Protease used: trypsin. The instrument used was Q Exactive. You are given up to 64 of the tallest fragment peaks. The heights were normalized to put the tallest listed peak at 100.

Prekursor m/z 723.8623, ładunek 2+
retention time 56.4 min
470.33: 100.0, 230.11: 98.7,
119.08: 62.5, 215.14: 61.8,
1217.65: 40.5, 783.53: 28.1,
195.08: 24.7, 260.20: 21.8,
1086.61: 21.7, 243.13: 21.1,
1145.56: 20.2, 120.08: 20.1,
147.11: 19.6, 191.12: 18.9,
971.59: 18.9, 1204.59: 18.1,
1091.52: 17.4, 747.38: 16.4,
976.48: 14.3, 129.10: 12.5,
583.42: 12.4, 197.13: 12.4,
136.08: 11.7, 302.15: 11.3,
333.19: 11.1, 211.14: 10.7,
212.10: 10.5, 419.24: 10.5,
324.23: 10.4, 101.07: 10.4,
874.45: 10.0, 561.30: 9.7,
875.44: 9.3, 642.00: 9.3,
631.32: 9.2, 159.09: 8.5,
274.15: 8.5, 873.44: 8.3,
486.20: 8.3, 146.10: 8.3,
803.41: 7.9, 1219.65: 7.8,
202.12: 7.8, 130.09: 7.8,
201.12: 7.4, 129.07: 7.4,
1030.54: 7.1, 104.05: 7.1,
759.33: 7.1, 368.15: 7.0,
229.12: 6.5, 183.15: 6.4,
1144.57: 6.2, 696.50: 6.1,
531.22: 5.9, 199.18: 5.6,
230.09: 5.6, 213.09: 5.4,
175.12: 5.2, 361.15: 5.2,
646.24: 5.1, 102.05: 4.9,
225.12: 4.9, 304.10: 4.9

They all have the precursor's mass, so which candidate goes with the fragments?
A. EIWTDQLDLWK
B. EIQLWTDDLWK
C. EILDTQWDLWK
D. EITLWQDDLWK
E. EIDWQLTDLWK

It is C, EILDTQWDLWK. Count the b and y ions that match: 5 for A, 5 for B, 9 for C, 5 for D and 5 for E.

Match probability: 90%
Interpreted peaks:
| m/z | ion |
|---|---|
| 215.14 | a2 |
| 243.13 | b2 |
| 147.11 | y1 |
| 1204.59 | y9 |
| 1091.52 | y8 |
| 747.38 | y5 |
| 976.48 | y7 |
| 129.10 | y1-18 |
| 333.19 | y2 |
| 101.07 | immonium Q |
| 561.30 | y4 |
| 875.44 | y6 |
| 159.09 | immonium W |
| 130.09 | y1-17 |
| 531.22 | int. DTQW |
| 102.05 | a1 |
| 225.12 | b2-18 |